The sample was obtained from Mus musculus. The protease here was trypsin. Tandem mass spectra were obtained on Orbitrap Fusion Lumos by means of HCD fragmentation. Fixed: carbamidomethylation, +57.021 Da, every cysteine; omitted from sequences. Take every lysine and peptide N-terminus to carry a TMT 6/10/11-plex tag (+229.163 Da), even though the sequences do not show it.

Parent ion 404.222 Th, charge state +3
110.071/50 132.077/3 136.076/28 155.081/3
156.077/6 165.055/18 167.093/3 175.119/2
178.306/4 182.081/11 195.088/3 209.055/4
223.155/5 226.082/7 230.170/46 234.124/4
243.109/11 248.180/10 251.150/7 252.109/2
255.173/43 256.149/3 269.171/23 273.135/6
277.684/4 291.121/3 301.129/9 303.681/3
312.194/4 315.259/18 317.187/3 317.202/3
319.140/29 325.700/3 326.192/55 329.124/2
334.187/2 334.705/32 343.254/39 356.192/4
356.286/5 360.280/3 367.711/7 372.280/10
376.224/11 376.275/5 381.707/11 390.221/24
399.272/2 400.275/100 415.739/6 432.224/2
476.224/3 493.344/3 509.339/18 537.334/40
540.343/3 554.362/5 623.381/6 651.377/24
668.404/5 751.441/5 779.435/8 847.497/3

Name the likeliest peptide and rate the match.
LGHNQLHY
Match probability: 99%
Other candidates: n/a

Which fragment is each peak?
182.08 [y_1], 319.14 [y_2], 432.22 [y_3], 343.25 [b_1], 400.28 [b_2], 537.33 [b_3], 269.17 [b_3²⁺], 651.38 [b_4], 326.19 [b_4²⁺], 779.44 [b_5], 390.22 [b_5²⁺], 301.13 [y_2-H2O], 317.19 [b_4-H2O²⁺], 381.71 [b_5-NH3²⁺], 315.26 [a_1], 372.28 [a_2], 509.34 [a_3], 623.38 [a_4], 751.44 [a_5], 167.09 [int GH-CO], 195.09 [int GH], 223.16 [int LH-CO], 243.11 [int NQ], 251.15 [int LH], 252.11 [int HN], 356.19 [int NQL], 110.07 [imm. H], 136.08 [imm. Y], 230.17 [tag ion]

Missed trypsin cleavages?
Missed sites: 0.